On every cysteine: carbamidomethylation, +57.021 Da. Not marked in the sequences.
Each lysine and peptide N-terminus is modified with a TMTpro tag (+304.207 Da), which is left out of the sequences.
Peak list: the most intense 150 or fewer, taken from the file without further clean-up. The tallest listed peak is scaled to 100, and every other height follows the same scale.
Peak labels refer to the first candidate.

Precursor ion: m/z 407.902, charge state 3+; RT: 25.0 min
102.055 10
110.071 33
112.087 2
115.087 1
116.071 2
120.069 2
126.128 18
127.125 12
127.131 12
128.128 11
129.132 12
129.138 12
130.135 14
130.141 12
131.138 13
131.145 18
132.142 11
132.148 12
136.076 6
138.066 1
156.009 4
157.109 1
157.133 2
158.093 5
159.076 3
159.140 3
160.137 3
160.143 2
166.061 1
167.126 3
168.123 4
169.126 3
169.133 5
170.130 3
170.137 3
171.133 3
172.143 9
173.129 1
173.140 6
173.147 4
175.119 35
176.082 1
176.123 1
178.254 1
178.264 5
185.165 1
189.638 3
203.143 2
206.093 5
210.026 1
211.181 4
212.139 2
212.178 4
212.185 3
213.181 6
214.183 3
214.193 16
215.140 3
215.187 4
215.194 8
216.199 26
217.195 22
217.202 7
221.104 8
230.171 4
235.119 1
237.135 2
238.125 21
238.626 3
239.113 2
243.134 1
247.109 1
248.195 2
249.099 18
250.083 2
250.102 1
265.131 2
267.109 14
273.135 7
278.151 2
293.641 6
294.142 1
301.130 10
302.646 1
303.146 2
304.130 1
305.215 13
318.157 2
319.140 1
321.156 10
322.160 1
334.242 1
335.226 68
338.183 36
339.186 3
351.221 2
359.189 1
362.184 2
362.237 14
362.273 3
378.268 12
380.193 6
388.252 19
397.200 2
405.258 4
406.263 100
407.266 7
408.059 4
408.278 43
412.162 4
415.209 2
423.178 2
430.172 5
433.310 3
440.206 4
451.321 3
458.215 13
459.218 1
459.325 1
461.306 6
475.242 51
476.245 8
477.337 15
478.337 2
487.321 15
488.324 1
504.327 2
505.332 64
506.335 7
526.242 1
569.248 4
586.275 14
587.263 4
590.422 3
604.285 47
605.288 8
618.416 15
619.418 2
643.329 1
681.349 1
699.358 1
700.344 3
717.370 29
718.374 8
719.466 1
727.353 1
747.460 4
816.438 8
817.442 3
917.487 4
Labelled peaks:
| m/z | ion |
|---|---|
| 175.119 | y1 |
| 338.183 | y2 |
| 475.242 | y3 |
| 238.125 | y3++ |
| 604.285 | y4 |
| 302.646 | y4++ |
| 717.370 | y5 |
| 359.189 | y5++ |
| 816.438 | y6 |
| 406.263 | b1 |
| 505.332 | b2 |
| 618.416 | b3 |
| 747.460 | b4 |
| 157.109 | y1-H2O |
| 158.093 | y1-NH3 |
| 321.156 | y2-NH3 |
| 458.215 | y3-NH3 |
| 586.275 | y4-H2O |
| 587.263 | y4-NH3 |
| 293.641 | y4-H2O++ |
| 699.358 | y5-H2O |
| 700.344 | y5-NH3 |
| 487.321 | b2-H2O |
| 378.268 | a1 |
| 477.337 | a2 |
| 590.422 | a3 |
| 719.466 | a4 |
| 215.140 | internal-LE-CO |
| 239.113 | internal-EH-CO |
| 243.134 | internal-LE |
| 249.099 | internal-EH-H2O |
| 267.109 | internal-EH |
| 273.135 | internal-HY-CO |
| 301.130 | internal-HY |
| 362.184 | internal-LEH-H2O |
| 380.193 | internal-LEH |
| 412.162 | internal-EHY-H2O |
| 430.172 | internal-EHY |
| 102.055 | imm. E |
| 110.071 | imm. H |
| 112.087 | imm. R-NH3 |
| 136.076 | imm. Y |
| 305.215 | tag ion |
| 126.128 | reporter ion |
| 127.125 | reporter ion |
| 127.131 | reporter ion |
| 128.128 | reporter ion |
| 129.132 | reporter ion |
| 129.138 | reporter ion |
| 130.135 | reporter ion |
| 130.141 | reporter ion |
| 131.138 | reporter ion |
| 131.145 | reporter ion |
| 132.142 | reporter ion |
| 132.148 | reporter ion |
| 176.123 | y1 13C |
| 238.626 | y3++ 13C |
| 250.102 | internal-EH-H2O 13C |
| 294.142 | y4-H2O++ 13C |
| 322.160 | y2-NH3 13C |
| 339.186 | y2 13C |
| 407.266 | b1 13C |
| 459.218 | y3-NH3 13C |
| 476.245 | y3 13C |
| 478.337 | a2 13C |
| 488.324 | b2-H2O 13C |
| 506.335 | b2 13C |
| 605.288 | y4 13C |
| 619.418 | b3 13C |
| 718.374 | y5 13C |
| 817.442 | y6 13C |
Suggested sequence: TVLEHYR (confidence 0.99)
Modified residues: only the fixed ones
Explained intensity: 68%
Bond coverage: 6 of 6
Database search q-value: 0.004
Protein match: Myosin-binding protein C, cardiac-type (Mybpc3, O70468)
Taxon: Mus musculus
Precursor neutral mass: 1220.684 Da
Termini: one end was not made by the enzyme
Order not shown by the fragments: none

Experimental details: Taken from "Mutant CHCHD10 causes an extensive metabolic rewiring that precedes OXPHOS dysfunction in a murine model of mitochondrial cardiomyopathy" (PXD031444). The sample under study is from Mus musculus. Peptides were produced with trypsin as the protease. Mass spectrometer Orbitrap Fusion Lumos, fragmentation HCD.